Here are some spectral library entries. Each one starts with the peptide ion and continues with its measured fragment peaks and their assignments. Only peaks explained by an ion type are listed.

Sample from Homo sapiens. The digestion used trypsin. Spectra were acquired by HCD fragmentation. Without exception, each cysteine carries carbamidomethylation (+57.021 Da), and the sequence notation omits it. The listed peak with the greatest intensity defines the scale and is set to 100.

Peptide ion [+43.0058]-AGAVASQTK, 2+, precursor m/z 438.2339
  mass_to_charge:115.051; I:31; annotation:b1
  mass_to_charge:129.066; I:16; annotation:int. GA
  mass_to_charge:129.103; I:5; annotation:y1-H2O
  mass_to_charge:130.087; I:3; annotation:y1-NH3
  mass_to_charge:143.118; I:12; annotation:int. AV-CO
  mass_to_charge:147.113; I:6; annotation:y1
  mass_to_charge:171.113; I:10; annotation:int. AV
  mass_to_charge:172.072; I:96; annotation:b2
  mass_to_charge:215.114; I:23; annotation:a3
  mass_to_charge:216.098; I:5; annotation:int. SQ
  mass_to_charge:228.135; I:5; annotation:int. GAV
  mass_to_charge:230.150; I:4; annotation:y2-H2O
  mass_to_charge:243.109; I:82; annotation:b3
  mass_to_charge:248.161; I:20; annotation:y2
  mass_to_charge:269.125; I:2; annotation:int. ASQ-H2O
  mass_to_charge:287.135; I:4; annotation:int. ASQ
  mass_to_charge:299.172; I:5; annotation:int. GAVA
  mass_to_charge:314.182; I:3; annotation:a4
  mass_to_charge:317.147; I:3; annotation:int. SQT
  mass_to_charge:342.178; I:12; annotation:b4
  mass_to_charge:358.209; I:6; annotation:y3-H2O
  mass_to_charge:359.192; I:7; annotation:y3-NH3
  mass_to_charge:376.220; I:6; annotation:y3
  mass_to_charge:386.204; I:3; annotation:int. VASQ
  mass_to_charge:388.183; I:5; annotation:int. ASQT
  mass_to_charge:445.241; I:4; annotation:y4-H2O
  mass_to_charge:463.252; I:36; annotation:y4
  mass_to_charge:516.279; I:10; annotation:y5-H2O
  mass_to_charge:534.289; I:100; annotation:y5
  mass_to_charge:615.349; I:5; annotation:y6-H2O
  mass_to_charge:633.358; I:60; annotation:y6
  mass_to_charge:704.395; I:9; annotation:y7
  mass_to_charge:761.416; I:33; annotation:y8
How sure: confident

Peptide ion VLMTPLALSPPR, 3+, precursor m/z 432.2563
  mass_to_charge:157.097; I:4; annotation:int. SP-CO
  mass_to_charge:173.128; I:4; annotation:int. LS-CO
  mass_to_charge:175.119; I:17; annotation:y1
  mass_to_charge:183.149; I:14; annotation:int. PL-CO
  mass_to_charge:185.092; I:4; annotation:int. SP
  mass_to_charge:185.116; I:15; annotation:y3^2
  mass_to_charge:185.165; I:29; annotation:a2
  mass_to_charge:201.124; I:6; annotation:int. LS
  mass_to_charge:205.101; I:5; annotation:int. MT-CO
  mass_to_charge:211.144; I:13; annotation:int. PL
  mass_to_charge:213.160; I:16; annotation:b2
  mass_to_charge:228.632; I:5; annotation:y4^2
  mass_to_charge:233.095; I:7; annotation:int. MT
  mass_to_charge:255.145; I:4; annotation:y2-NH3
  mass_to_charge:272.173; I:13; annotation:y2
  mass_to_charge:282.181; I:15; annotation:int. PLA
  mass_to_charge:312.193; I:4; annotation:int. TPL
  mass_to_charge:351.214; I:4; annotation:y3-H2O
  mass_to_charge:352.197; I:10; annotation:y3-NH3
  mass_to_charge:369.224; I:62; annotation:y3
  mass_to_charge:416.757; I:5; annotation:y8-H2O^2
  mass_to_charge:425.760; I:10; annotation:y8^2
  mass_to_charge:426.254; I:6; annotation:precursor-H2O^3
  mass_to_charge:445.247; I:12; annotation:b4
  mass_to_charge:456.256; I:100; annotation:y4
  mass_to_charge:524.287; I:4; annotation:b5-H2O
  mass_to_charge:542.300; I:7; annotation:b5
  mass_to_charge:569.341; I:43; annotation:y5
  mass_to_charge:622.364; I:5; annotation:y6-H2O
  mass_to_charge:640.377; I:46; annotation:y6
  mass_to_charge:655.383; I:6; annotation:b6
  mass_to_charge:708.410; I:8; annotation:b7-H2O
  mass_to_charge:726.423; I:7; annotation:b7
  mass_to_charge:753.462; I:7; annotation:y7
  mass_to_charge:850.516; I:10; annotation:y8
How sure: confident